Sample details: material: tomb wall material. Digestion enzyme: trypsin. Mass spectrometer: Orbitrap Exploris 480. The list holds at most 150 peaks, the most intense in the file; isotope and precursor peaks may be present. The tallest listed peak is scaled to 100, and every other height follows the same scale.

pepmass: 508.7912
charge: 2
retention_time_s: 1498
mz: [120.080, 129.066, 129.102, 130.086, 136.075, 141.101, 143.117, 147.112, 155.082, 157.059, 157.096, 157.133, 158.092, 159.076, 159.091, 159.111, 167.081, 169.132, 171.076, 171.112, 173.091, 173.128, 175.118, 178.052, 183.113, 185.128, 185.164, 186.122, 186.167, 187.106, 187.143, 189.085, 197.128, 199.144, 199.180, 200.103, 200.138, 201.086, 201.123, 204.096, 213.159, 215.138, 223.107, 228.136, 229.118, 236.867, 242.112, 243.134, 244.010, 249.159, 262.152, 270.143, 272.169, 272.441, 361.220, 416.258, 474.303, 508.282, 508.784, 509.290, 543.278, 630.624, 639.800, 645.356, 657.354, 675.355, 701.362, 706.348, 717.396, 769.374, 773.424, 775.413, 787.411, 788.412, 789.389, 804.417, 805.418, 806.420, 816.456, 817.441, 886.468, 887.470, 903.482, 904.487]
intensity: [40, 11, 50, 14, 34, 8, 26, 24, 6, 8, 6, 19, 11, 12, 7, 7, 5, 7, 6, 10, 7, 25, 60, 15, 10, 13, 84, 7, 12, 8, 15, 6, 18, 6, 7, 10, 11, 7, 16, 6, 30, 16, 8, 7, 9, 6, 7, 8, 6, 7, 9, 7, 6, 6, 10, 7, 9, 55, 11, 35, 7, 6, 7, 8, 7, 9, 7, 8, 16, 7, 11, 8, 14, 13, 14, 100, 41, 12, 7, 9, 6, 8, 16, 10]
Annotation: none made
Hits: no confident match
Measured neutral mass: 1015.568 Da